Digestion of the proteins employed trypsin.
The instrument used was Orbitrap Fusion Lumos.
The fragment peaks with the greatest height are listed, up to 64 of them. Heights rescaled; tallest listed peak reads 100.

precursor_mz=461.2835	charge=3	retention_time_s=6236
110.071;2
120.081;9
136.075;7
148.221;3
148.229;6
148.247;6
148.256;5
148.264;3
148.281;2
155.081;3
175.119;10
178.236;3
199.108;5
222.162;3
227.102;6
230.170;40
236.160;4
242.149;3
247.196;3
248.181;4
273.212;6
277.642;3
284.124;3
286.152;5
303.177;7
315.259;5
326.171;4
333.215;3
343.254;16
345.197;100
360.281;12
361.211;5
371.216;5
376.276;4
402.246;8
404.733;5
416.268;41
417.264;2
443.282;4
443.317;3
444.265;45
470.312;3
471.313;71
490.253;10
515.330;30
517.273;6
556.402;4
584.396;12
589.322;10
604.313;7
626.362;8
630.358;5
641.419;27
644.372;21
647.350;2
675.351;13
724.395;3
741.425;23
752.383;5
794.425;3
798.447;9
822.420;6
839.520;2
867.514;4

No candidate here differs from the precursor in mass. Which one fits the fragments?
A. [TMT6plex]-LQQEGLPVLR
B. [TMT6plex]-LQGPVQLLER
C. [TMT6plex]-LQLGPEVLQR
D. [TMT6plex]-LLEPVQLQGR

Choice C ([TMT6plex]-LQLGPEVLQR). Series b and y, matched ions: 3 for A, 3 for B, 12 for C and 2 for D.

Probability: 99%
Explained peaks: 471.313 (b2); 230.170 (whole tag); 515.330 (y4); 641.419 (b4); 741.425 (y6); 644.372 (y5); 343.254 (b1); 584.396 (b3); 175.119 (y1); 798.447 (y7); 626.362 (y5-18); 303.177 (y2); 227.102 (internal PE); 199.108 (internal PE-28); 371.216 (y6^2); 315.259 (a1); 286.152 (y2-17); 326.171 (internal PEV); 556.402 (a3); 867.514 (b6); 443.317 (a2); 242.149 (internal QL); 155.081 (internal GP); 284.124 (internal GPE); 724.395 (y6-17); 839.520 (a6)